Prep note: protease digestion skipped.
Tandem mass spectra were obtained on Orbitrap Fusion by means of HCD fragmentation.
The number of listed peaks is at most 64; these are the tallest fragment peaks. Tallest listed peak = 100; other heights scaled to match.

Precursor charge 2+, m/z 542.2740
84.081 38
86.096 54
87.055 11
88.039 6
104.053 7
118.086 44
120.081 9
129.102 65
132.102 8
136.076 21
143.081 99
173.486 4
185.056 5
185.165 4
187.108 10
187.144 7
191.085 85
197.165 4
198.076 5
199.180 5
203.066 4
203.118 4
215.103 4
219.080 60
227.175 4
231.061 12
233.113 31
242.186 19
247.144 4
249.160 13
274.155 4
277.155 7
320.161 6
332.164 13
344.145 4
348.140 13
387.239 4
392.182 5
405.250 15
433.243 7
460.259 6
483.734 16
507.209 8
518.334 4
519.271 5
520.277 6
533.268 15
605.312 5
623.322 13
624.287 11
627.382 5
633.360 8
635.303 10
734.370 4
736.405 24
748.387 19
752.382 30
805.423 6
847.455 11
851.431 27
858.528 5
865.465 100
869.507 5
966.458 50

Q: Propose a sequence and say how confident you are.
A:
#1 SMLKYLDDV (near certain, 99%)

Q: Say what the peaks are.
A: 865.465 -> y7 | 191.085 -> a2 | 219.080 -> b2 | 86.096 -> imm L/I | 966.458 -> b8 | 118.086 -> y1 | 84.081 -> imm K-NH3 | 233.113 -> y2 | 752.382 -> y6 | 851.431 -> b7 | 736.405 -> b6 | 136.076 -> imm Y | 242.186 -> int LK | 483.734 -> b8^2 | 405.250 -> int LKY | 533.268 -> precursor-H2O^2 | 623.322 -> b5 | 249.160 -> int YL-CO | 348.140 -> y3 | 332.164 -> b3 | 231.061 -> int DD | 624.287 -> y5 | 847.455 -> y7-H2O | 507.209 -> int YLDD | 277.155 -> int YL | 104.053 -> imm M | 520.277 -> int KYLD | 88.039 -> imm D | 460.259 -> b4 | 392.182 -> int YLD | 605.312 -> b5-H2O | 215.103 -> y2-H2O | 518.334 -> int LKYL | 734.370 -> y6-H2O | 344.145 -> int LDD | 203.066 -> int DD-CO

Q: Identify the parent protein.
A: Scavenger receptor class A member 3 (SCARA3, Q6AZY7), residues 373 to 381.